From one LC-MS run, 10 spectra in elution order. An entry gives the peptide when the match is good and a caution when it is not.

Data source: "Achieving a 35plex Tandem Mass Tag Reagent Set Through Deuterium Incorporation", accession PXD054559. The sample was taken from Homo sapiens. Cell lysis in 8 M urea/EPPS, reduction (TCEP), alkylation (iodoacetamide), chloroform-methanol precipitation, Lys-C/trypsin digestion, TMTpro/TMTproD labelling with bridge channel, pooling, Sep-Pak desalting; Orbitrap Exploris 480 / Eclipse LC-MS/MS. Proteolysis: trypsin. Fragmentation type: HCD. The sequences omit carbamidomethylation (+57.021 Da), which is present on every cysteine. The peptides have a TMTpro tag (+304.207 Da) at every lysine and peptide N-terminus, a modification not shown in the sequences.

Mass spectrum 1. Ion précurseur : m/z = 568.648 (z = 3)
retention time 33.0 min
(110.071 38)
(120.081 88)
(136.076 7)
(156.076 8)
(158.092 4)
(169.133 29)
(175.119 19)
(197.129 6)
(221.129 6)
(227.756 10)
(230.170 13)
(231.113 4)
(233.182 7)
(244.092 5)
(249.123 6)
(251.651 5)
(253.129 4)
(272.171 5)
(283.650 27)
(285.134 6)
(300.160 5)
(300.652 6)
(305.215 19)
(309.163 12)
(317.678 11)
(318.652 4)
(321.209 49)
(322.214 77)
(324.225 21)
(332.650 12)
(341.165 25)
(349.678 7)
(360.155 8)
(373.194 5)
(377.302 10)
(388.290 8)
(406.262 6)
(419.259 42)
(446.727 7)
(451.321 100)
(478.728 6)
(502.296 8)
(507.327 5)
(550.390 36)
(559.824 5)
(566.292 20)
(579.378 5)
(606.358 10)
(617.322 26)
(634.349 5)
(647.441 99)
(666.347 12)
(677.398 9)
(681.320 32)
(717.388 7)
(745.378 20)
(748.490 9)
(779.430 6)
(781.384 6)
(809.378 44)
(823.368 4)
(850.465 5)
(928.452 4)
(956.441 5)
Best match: NM[Oxidation]DQFTPVK, 0.99
Chemical formula: C63[13C]14H124N14[15N]4O22S
Cleavages seen: 8 of 8
Explained peaks:
m/z 451.321: y1
m/z 647.441: y3
m/z 120.081: imm(F)
m/z 809.378: b4
m/z 419.259: b1
m/z 550.390: y2
m/z 681.320: b3
m/z 169.133: internal PV-CO
m/z 617.322: b3-CH4SO
m/z 324.225: y3^2
m/z 745.378: b4-CH4SO
m/z 566.292: b2
m/z 305.215: tag ion
m/z 748.490: y4
m/z 502.296: b2-CH4SO
m/z 221.129: internal FT-CO
m/z 197.129: internal PV
m/z 781.384: a4
m/z 249.123: internal FT
m/z 244.092: internal DQ
m/z 956.441: b5
m/z 928.452: a5
m/z 231.113: internal FT-H2O

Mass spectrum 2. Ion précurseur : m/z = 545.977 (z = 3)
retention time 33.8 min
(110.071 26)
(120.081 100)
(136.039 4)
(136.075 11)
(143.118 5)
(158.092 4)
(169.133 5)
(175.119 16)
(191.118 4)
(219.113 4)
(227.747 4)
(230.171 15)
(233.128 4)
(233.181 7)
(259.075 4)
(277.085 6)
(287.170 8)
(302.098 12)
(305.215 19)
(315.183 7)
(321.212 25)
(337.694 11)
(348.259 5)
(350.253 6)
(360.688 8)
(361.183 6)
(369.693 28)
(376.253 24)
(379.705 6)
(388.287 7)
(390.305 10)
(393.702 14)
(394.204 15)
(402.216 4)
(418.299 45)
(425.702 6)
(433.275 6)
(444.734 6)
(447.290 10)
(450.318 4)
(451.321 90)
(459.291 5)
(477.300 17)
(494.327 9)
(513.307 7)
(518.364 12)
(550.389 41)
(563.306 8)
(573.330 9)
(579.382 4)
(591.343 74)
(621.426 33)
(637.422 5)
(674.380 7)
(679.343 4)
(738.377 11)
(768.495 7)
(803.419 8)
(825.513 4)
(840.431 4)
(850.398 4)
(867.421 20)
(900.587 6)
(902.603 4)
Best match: ATNM[Oxidation]EFAVK selected as M+1, 0.99
Chemical formula: C60[13C]14H121N13[15N]4O21S
Cleavages seen: 8 of 8
Explained peaks:
m/z 120.081: imm(F)
m/z 451.321: y1
m/z 591.343: b3
m/z 550.389: y2
m/z 621.426: y3
m/z 376.253: b1
m/z 867.421: b5
m/z 305.215: tag ion
m/z 477.300: b2
m/z 738.377: b4
m/z 573.330: b3-H2O
m/z 803.419: b5-CH4SO
m/z 674.380: b4-CH4SO
m/z 768.495: y4
m/z 277.085: internal M[Oxidation]E
m/z 348.259: a1
m/z 459.291: b2-H2O
m/z 219.113: internal FA
m/z 191.118: internal FA-CO
m/z 850.398: b5-NH3
m/z 259.075: internal M[Oxidation]E-H2O

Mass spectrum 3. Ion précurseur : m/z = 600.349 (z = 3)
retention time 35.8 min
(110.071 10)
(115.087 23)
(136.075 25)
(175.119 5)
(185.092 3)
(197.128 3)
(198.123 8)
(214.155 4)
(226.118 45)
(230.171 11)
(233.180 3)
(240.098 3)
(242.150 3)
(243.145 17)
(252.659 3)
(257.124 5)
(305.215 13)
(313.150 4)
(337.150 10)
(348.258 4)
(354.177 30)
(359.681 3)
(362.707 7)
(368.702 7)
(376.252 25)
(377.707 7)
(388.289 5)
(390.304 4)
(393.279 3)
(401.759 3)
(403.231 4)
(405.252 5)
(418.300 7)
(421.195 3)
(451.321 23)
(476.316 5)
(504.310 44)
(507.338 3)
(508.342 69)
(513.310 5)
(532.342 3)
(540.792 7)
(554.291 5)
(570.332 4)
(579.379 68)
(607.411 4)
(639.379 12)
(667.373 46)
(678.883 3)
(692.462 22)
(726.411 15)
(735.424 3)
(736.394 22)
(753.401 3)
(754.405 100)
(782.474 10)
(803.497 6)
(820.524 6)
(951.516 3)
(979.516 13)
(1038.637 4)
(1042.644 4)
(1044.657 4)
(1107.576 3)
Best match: AQYSPQQLAGK, 0.99
Chemical formula: C68[13C]14H133N17[15N]4O23
Cleavages seen: 9 of 10
Explained peaks:
m/z 754.405: b4
m/z 508.342: y2
m/z 579.379: y3
m/z 667.373: b3
m/z 226.118: internal PQ
m/z 504.310: b2
m/z 354.177: internal PQQ
m/z 376.252: b1
m/z 136.075: imm(Y)
m/z 451.321: y1
m/z 736.394: b4-H2O
m/z 692.462: y4
m/z 726.411: a4
m/z 979.516: b6
m/z 305.215: tag ion
m/z 639.379: a3
m/z 198.123: internal PQ-CO
m/z 803.497: y5-NH3
m/z 820.524: y5
m/z 476.316: a2
m/z 257.124: internal QQ
m/z 214.155: internal QL-CO
m/z 348.258: a1
m/z 313.150: internal SPQ
m/z 951.516: a6
m/z 185.092: internal SP
m/z 1107.576: b7
m/z 242.150: internal QL

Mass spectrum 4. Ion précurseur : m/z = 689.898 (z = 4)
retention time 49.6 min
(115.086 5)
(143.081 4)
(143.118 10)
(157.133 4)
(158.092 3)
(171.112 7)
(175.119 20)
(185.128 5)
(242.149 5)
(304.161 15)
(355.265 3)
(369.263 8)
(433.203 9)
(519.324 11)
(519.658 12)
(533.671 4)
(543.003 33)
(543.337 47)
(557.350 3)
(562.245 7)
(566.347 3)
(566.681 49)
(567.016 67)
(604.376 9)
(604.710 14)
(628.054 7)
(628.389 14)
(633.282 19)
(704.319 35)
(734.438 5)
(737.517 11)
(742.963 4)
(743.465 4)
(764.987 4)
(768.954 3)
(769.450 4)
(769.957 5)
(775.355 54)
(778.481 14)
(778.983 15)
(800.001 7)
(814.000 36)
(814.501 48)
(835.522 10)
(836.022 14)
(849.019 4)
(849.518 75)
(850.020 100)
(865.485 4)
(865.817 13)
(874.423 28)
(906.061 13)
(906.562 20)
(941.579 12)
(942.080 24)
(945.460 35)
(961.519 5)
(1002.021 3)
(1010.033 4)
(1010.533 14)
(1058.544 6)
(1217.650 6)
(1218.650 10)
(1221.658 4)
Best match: KPPARPSAAAAAIAVAAAEEER selected as M+1, 0.99
Chemical formula: C108[13C]14H205N31[15N]4O36
Cleavages seen: 14 of 21
Explained peaks:
m/z 850.020: b12^2 13C
m/z 849.518: b12^2
m/z 567.016: b12^3 13C
m/z 775.355: y7
m/z 566.681: b12^3
m/z 814.501: b11^2 13C
m/z 543.337: b11^3 13C
m/z 814.000: b11^2
m/z 945.460: y9
m/z 704.319: y6
m/z 543.003: b11^3
m/z 874.423: y8
m/z 942.080: b14^2 13C
m/z 906.562: b13^2 13C
m/z 175.119: y1
m/z 633.282: y5
m/z 304.161: y2
m/z 778.983: b10^2 13C
m/z 604.710: b13^3 13C
m/z 778.481: b10^2
m/z 1010.533: y21^2 13C
m/z 628.389: b14^3 13C
m/z 906.061: b13^2
m/z 941.579: b14^2
m/z 519.658: b10^3 13C
m/z 519.324: b10^3
m/z 737.517: b1
m/z 143.118: internal AV-CO
m/z 604.376: b13^3
m/z 433.203: y3
m/z 369.263: b1^2
m/z 171.112: internal AV
m/z 562.245: y4
m/z 628.054: b14^3
m/z 1058.544: y10
m/z 115.086: internal AA-CO
m/z 185.128: internal AI
m/z 242.149: internal AVA
m/z 1010.033: y21^2
m/z 143.081: internal AA
m/z 743.465: b9^2 13C
m/z 742.963: b9^2
m/z 157.133: internal AI-CO
m/z 158.092: y1-NH3

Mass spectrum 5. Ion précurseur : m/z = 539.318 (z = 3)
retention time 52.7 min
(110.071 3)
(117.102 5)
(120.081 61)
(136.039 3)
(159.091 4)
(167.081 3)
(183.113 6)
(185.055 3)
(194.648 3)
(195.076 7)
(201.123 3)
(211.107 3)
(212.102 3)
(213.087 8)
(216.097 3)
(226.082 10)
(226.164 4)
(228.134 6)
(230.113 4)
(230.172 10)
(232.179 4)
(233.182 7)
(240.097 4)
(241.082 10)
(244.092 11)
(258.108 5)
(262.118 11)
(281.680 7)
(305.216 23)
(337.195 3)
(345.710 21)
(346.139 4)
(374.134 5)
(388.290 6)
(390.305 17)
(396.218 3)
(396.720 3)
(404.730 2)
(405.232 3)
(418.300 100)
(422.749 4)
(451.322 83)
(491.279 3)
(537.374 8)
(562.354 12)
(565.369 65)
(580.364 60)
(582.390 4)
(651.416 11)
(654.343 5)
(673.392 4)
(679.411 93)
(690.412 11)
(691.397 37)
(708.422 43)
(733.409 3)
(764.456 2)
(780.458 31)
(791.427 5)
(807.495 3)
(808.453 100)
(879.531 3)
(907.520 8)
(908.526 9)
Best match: LFNEVQEK selected as M+1, 0.99
Chemical formula: C61[13C]14H121N13[15N]4O21
Cleavages seen: 7 of 7
Explained peaks:
m/z 418.300: b1
m/z 808.453: b4
m/z 679.411: b3
m/z 451.322: y1
m/z 565.369: b2
m/z 120.081: imm(F)
m/z 580.364: y2
m/z 708.422: y3
m/z 691.397: y3-NH3
m/z 780.458: a4
m/z 305.216: tag ion
m/z 345.710: y3-H2O^2
m/z 390.305: a1
m/z 562.354: y2-H2O
m/z 651.416: a3
m/z 690.412: y3-H2O
m/z 244.092: internal NE
m/z 262.118: internal FN
m/z 226.082: internal NE-H2O
m/z 908.526: b5 13C
m/z 537.374: a2
m/z 907.520: b5
m/z 281.680: y2-H2O^2
m/z 228.134: internal VQ
m/z 791.427: b4-NH3
m/z 258.108: internal QE
m/z 226.164: y1^2
m/z 230.113: internal QE-CO
m/z 240.097: internal QE-H2O
m/z 879.531: a5
m/z 807.495: y4
m/z 216.097: internal NE-CO

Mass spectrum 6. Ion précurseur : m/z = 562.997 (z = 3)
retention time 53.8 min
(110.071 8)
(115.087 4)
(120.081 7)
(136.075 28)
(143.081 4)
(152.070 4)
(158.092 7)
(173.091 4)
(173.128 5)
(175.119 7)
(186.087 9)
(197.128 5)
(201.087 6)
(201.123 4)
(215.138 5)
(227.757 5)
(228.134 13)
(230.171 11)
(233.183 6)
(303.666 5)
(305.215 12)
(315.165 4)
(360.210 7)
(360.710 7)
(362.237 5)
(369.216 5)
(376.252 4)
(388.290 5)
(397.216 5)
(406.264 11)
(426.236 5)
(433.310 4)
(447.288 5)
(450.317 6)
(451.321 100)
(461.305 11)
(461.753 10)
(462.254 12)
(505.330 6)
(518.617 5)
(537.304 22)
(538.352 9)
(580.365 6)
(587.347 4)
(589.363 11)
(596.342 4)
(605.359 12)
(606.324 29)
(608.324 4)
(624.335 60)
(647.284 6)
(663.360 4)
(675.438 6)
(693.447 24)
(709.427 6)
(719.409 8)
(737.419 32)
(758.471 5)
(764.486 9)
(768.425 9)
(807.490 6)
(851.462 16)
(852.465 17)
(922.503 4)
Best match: TMSINAAELK selected as M+1, 0.99
Chemical formula: C61[13C]14H130N14[15N]4O22S
Cleavages seen: 8 of 9
Explained peaks:
m/z 451.321: y1
m/z 624.335: b3
m/z 737.419: b4
m/z 606.324: b3-H2O
m/z 693.447: y3
m/z 537.304: b2
m/z 852.465: b5 13C
m/z 851.462: b5
m/z 228.134: internal IN
m/z 305.215: tag ion
m/z 406.264: b1
m/z 764.486: y4
m/z 186.087: internal NA
m/z 719.409: b4-H2O
m/z 158.092: internal NA-CO
m/z 675.438: y3-H2O
m/z 709.427: a4
m/z 201.087: internal AE
m/z 173.128: internal SI-CO
m/z 143.081: internal AA
m/z 173.091: internal AE-CO
m/z 922.503: b6
m/z 315.165: internal SIN
m/z 115.087: internal AA-CO
m/z 201.123: internal SI
m/z 596.342: a3
m/z 433.310: y1-H2O

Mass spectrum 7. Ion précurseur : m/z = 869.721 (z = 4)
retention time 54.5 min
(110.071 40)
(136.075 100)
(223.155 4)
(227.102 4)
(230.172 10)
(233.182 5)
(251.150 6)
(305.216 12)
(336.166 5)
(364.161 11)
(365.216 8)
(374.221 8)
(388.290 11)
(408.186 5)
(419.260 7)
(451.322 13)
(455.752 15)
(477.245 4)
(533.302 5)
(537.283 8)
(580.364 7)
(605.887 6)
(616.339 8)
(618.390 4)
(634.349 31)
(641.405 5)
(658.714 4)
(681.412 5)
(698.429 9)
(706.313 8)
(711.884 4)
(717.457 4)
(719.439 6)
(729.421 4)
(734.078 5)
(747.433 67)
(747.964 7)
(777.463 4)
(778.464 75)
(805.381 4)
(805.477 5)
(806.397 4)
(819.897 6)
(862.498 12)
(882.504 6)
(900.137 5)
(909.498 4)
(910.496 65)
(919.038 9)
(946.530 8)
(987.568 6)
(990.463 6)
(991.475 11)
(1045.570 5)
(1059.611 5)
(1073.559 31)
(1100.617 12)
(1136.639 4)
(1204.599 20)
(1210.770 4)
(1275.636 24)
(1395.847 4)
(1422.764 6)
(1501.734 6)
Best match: NGGTLYYMAPEHLNDVNAKPTEK selected as M+1, 0.99
Chemical formula: C136[13C]21H247N33[15N]6O46S
Cleavages seen: 20 of 22
Explained peaks:
m/z 136.075: imm(Y)
m/z 778.464: y4
m/z 747.433: b5
m/z 910.496: b6
m/z 110.071: imm(H)
m/z 1073.559: b7
m/z 634.349: b4
m/z 1275.636: b9
m/z 1204.599: b8
m/z 451.322: y1
m/z 862.498: y10^2
m/z 305.216: tag ion
m/z 1100.617: y14^2
m/z 364.161: internal PEH
m/z 919.038: y11^2
m/z 698.429: y7^2
m/z 616.339: b4-H2O
m/z 706.313: internal PEHLND
m/z 747.964: y8^2
m/z 419.260: b1
m/z 580.364: y2
m/z 882.504: a6
m/z 605.887: y5^2
m/z 987.568: y12^2
m/z 819.897: b12^2
m/z 1501.734: b11
m/z 251.150: internal HL
m/z 719.439: a5
m/z 681.412: y3
m/z 734.078: y14^3
m/z 641.405: y6^2
m/z 1045.570: a7
m/z 805.477: y9^2
m/z 533.302: b3
m/z 477.245: internal PEHL
m/z 717.457: internal VNAK
m/z 618.390: internal NAK
m/z 1210.770: y5
m/z 223.155: internal HL-CO
m/z 658.714: y12^3
m/z 1395.847: y7
m/z 729.421: b5-H2O
m/z 227.102: internal PE

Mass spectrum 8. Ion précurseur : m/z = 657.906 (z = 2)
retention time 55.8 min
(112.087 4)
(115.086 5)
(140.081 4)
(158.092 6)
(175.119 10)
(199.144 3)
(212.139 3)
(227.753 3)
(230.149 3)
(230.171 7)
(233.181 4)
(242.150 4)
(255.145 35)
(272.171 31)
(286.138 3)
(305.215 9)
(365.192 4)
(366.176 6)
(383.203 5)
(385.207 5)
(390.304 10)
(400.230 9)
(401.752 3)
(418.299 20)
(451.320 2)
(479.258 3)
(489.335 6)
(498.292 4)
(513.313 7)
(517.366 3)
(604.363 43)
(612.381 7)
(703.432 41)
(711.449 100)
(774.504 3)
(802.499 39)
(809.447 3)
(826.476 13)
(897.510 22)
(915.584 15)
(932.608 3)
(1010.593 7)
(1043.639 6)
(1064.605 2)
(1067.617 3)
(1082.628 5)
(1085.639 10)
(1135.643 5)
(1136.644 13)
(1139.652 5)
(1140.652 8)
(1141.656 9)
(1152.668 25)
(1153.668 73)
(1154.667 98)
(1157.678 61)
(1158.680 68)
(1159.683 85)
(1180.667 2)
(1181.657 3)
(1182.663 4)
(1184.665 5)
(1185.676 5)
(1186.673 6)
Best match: LADVVLQPR, 0.99
Chemical formula: C53[13C]7H104N14[15N]2O16
Cleavages seen: 8 of 8
Explained peaks:
m/z 711.449: y6
m/z 604.363: b3
m/z 703.432: b4
m/z 802.499: b5
m/z 255.145: y2-NH3
m/z 272.171: y2
m/z 897.510: y8
m/z 418.299: b1
m/z 915.584: b6
m/z 826.476: y7
m/z 390.304: a1
m/z 175.119: y1
m/z 400.230: y3
m/z 305.215: tag ion
m/z 612.381: y5
m/z 513.313: y4
m/z 489.335: b2
m/z 158.092: y1-NH3
m/z 1043.639: b7
m/z 385.207: internal ADVV
m/z 383.203: y3-NH3
m/z 112.087: imm(R-NH3)
m/z 242.150: internal LQ
m/z 286.138: internal ADV
m/z 199.144: internal VV
m/z 774.504: a5
m/z 809.447: y7-NH3

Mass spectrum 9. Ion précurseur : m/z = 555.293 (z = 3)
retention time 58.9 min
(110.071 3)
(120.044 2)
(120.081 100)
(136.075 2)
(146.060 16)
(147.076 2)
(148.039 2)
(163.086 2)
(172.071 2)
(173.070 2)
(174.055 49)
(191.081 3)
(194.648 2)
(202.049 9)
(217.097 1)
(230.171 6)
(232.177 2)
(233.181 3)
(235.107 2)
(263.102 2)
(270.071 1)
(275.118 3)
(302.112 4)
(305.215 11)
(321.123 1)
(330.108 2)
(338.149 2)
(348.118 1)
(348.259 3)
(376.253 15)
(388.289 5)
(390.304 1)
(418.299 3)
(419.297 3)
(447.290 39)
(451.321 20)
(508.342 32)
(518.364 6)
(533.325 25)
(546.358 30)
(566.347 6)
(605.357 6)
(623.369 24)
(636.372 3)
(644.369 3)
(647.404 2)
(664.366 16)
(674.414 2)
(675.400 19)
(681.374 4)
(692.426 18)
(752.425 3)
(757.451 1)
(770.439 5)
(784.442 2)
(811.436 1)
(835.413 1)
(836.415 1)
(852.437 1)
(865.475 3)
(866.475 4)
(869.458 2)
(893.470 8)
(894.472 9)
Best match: LDMFGNDDK selected as M+1, 0.99
Chemical formula: C60[13C]14H117N13[15N]4O23S
Cleavages seen: 7 of 8
Explained peaks:
m/z 120.081: imm(F)
m/z 533.325: b2
m/z 451.321: y1
m/z 664.366: b3
m/z 305.215: tag ion
m/z 566.347: y2
m/z 681.374: y3
m/z 418.299: b1
m/z 636.372: a3
m/z 811.436: b4
m/z 836.415: y5-NH3 13C
m/z 835.413: y5-NH3
m/z 390.304: a1
m/z 852.437: y5

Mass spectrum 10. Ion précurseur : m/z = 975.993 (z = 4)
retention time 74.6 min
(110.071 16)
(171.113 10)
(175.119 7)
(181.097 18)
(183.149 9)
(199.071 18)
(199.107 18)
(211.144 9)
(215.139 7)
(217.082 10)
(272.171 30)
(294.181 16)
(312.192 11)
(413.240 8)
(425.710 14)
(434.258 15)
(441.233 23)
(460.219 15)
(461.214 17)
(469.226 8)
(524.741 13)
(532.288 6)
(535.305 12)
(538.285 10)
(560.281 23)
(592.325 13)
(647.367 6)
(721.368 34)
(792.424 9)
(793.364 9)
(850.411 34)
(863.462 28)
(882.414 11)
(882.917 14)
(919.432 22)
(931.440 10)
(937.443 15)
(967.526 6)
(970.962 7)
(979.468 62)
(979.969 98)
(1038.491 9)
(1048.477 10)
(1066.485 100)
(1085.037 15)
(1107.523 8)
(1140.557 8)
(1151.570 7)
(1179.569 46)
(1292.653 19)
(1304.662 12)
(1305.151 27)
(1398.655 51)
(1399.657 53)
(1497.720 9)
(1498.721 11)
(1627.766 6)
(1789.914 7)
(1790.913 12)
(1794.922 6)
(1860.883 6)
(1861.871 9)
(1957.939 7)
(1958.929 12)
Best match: ETGEESEIIPTLEPLPPHEVPGHQSVFMNEPR selected as M+1, 0.65; or ETGEESEIIPTLEPLPPHEVPGHQ[Deamidated]SVFMNEPR, 0.30
The 1 Da shift has two readings: isotope or deamidation.
Explained peaks (best match):
m/z 1066.485: b7
m/z 979.468: y8
m/z 1399.657: y12 13C
m/z 1398.655: y12
m/z 1179.569: b8
m/z 721.368: b4
m/z 850.411: b5
m/z 272.171: y2
m/z 560.281: internal PPHEV
m/z 441.233: internal PTLE
m/z 919.432: b6-H2O
m/z 1292.653: b9
m/z 199.071: internal ES-H2O
m/z 199.107: internal PT
m/z 181.097: internal PT-H2O
m/z 461.214: internal PPHE
m/z 110.071: imm(H)
m/z 294.181: internal IPT-H2O
m/z 937.443: b6
m/z 434.258: b1
m/z 882.917: y15^2 13C
m/z 592.325: b3
m/z 1958.929: y17 13C
m/z 1304.662: y23^2
m/z 535.305: b2
m/z 1498.721: y13 13C
m/z 882.414: y15^2
m/z 312.192: internal IPT
m/z 171.113: internal PT-CO
m/z 217.082: internal ES
m/z 1048.477: b7-H2O
m/z 538.285: internal PTLEP
m/z 1497.720: y13
m/z 211.144: internal IP
m/z 1038.491: a7
m/z 793.364: y6
m/z 1861.871: y16 13C
m/z 183.149: internal IP-CO
m/z 1107.523: y9
m/z 1151.570: a8
m/z 175.119: y1
m/z 1957.939: y17
m/z 970.962: y17-NH3^2
m/z 215.139: internal TL
m/z 1860.883: y16